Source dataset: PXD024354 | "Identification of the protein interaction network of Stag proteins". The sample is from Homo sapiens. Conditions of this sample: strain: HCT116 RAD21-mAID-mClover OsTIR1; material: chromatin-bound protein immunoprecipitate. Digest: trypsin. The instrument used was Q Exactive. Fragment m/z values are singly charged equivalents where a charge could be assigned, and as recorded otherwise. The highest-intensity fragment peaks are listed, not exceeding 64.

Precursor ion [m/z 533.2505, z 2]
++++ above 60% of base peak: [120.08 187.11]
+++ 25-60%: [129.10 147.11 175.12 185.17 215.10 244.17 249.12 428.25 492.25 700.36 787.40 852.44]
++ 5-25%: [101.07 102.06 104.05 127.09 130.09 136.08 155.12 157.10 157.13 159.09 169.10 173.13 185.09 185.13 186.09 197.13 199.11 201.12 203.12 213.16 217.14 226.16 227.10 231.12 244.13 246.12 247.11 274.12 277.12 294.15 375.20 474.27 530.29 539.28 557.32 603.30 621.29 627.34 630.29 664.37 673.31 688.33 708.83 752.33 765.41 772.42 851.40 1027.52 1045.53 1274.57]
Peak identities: E immonium = 102.06, M immonium = 104.05, y1-H2O = 129.10, y1-NH3 = 130.09, y1 = 147.11, a2 = 187.11, b2 = 215.10, y2-NH3 = 277.12, y2 = 294.15, y4-CH4SO = 428.25, y4 = 492.25, y5 = 621.29, y6-CH4SO = 688.33, y6 = 752.33, y7-CH4SO = 787.40, y7 = 851.40
Call: DVVMEPTM[Oxidation]K
Confidence in the match: firm
Precursor mass error: -1.7 ppm
Intensity explained: 38%
Cleavages seen: 6 of 8
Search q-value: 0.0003
From protein: RNA cytidine acetyltransferase (NAT10, Q9H0A0)
Measured neutral mass: 1064.486 Da
Order not shown by the fragments: D1-V2, P6-T7